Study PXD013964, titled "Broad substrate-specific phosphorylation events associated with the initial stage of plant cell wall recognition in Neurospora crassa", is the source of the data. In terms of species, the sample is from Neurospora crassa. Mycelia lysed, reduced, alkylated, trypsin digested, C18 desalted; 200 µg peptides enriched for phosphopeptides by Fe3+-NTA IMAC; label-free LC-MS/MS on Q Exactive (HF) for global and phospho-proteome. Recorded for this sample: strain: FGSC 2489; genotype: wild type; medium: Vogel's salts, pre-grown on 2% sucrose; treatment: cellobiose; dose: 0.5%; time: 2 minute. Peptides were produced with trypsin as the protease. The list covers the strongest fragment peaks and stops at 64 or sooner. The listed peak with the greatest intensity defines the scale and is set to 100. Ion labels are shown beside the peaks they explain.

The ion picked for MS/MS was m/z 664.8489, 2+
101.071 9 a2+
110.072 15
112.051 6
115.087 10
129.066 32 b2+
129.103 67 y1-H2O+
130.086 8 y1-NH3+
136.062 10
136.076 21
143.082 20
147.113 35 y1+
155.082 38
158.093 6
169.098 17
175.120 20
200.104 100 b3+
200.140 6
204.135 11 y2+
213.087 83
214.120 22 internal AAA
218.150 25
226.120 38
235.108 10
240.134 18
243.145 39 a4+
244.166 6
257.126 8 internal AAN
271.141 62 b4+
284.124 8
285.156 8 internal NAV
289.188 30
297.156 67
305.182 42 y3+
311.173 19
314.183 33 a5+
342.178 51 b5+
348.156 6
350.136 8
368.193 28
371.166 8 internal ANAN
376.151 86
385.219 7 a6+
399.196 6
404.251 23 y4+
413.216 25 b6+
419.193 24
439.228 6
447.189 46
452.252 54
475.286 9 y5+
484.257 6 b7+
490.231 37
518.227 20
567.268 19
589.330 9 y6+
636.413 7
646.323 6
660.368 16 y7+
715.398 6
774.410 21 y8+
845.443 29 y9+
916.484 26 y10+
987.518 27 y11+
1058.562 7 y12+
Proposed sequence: GAAAAAAANANAVTGK (0.99)
Formula: C54H93N19O20
Theoretical neutral mass: 1327.6844 Da
Mass error: -0.9 ppm
Explained intensity: 47%
Bond coverage: 14 of 15
Source protein: Mediator of RNA polymerase II transcription subunit 6 (med-6, Q9HED8)
Position in protein: 314-329
Stretches of unproven order: G1-A2